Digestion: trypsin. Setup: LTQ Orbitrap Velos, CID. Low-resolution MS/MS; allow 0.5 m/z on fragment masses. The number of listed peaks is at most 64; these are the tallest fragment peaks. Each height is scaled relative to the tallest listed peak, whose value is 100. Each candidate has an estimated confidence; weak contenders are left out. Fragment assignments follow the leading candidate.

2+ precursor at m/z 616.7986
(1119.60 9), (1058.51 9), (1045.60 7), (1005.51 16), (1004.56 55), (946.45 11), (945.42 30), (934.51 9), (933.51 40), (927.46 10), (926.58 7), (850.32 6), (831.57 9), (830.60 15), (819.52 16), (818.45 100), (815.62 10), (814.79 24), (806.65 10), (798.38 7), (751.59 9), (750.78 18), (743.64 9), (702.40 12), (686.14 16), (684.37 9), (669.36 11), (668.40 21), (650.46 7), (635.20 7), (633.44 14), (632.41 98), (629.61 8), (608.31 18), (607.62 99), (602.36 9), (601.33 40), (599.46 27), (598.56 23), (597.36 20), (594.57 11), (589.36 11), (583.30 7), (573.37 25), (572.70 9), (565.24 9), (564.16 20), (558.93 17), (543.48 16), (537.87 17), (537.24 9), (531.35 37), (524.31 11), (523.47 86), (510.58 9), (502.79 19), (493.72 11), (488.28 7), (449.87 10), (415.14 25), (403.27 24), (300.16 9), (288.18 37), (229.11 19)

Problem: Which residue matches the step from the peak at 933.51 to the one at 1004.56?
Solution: The match is alanine (A): gap 71.05, residue mass 71.04.

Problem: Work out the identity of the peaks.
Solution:
229.11: b_2
288.18: y_2
300.16: b_3
403.27: y_3
415.14: b_4
502.79: y_8(2+)
531.35: y_4
583.30: b_5-H2O
601.33: b_5
602.36: b_5+i
607.62: p-H2O(2+)
632.41: y_5
633.44: y_5+i
684.37: b_6-H2O
702.40: b_6
818.45: y_6
819.52: y_6+i
927.46: b_8-H2O
933.51: y_7
934.51: y_7+i
945.42: b_8
946.45: b_8+i
1004.56: y_8
1005.51: y_8+i
1058.51: b_9
1119.60: y_9

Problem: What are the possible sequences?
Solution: LDADWTQDLR, confident

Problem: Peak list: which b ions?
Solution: b2, b3, b4, b5, b6, b8 and b9.